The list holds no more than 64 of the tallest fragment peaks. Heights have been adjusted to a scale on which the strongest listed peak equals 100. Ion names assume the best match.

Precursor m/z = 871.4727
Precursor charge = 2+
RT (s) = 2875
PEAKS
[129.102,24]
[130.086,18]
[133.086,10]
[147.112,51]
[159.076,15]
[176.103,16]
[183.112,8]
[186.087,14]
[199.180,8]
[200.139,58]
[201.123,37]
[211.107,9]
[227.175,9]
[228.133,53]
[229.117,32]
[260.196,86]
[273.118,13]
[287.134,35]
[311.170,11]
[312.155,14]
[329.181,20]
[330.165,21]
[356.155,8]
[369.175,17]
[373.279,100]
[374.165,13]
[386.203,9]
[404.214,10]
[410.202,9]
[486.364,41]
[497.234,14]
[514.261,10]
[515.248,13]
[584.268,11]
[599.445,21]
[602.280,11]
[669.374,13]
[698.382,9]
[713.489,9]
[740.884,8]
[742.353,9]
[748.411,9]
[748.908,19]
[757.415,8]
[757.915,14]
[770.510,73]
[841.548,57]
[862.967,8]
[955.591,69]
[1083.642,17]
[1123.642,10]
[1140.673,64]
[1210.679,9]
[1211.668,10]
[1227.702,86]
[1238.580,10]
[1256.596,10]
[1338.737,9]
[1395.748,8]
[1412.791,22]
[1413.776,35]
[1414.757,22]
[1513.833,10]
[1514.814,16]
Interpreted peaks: 147.11 (y1 +K), 260.20 (y2 +L), 373.28 (y3 +I), 486.36 (y4 +I), 599.45 (y5 +L), 713.49 (y6 +N), 770.51 (y7 +G), 841.55 (y8 +A), 955.59 (y9 +N), 1083.64 (y10 +Q), 1140.67 (y11 +G), 1227.70 (y12 +S), 1413.78 (y14 +GQ(+0.98)), 1514.81 (y15 +T), 757.92 (y15++), 228.13 (b2 +NL), 329.18 (b3 +T), 386.20 (b4 +G), 515.25 (b5 +Q(+0.98)), 602.28 (b6 +S), 1256.60 (b13), 129.10 (y1-H2O), 130.09 (y1-NH3), 1123.64 (y11-NH3), 1210.68 (y12-NH3), 1338.74 (y13-H2O), 1395.75 (y14-H2O), 698.38 (y14-H2O++), 748.91 (y15-H2O++), 211.11 (b2-NH3), 311.17 (b3-H2O), 312.16 (b3-NH3), 369.18 (b4-NH3), 497.23 (b5-H2O), 584.27 (b6-H2O), 1238.58 (b13-H2O), 200.14 (a2), 862.97 (p-NH3++), 159.08 (int(TG)), 186.09 (int(GQ)), 199.18 (int(LI-CO)), 227.18 (int(LI)), 273.12 (int(SGQ))
First choice: NLTGQ(+0.98)SGQNAGNLIILK (probable)
Modified residues: deamidation on Q5
Molecular formula: C74H128N22O26
Calculated mass: 1740.9370 Da
Error: -3.5 ppm
Matched intensity: 79%
Bonds covered: 15 of 16
Protein match: Protocadherin alpha-C2 (PCDHAC2, Q9Y5I4)
Location: 831-847

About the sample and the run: Sample source (organism): Homo sapiens. Protease used: trypsin. Fragmentation | HCD.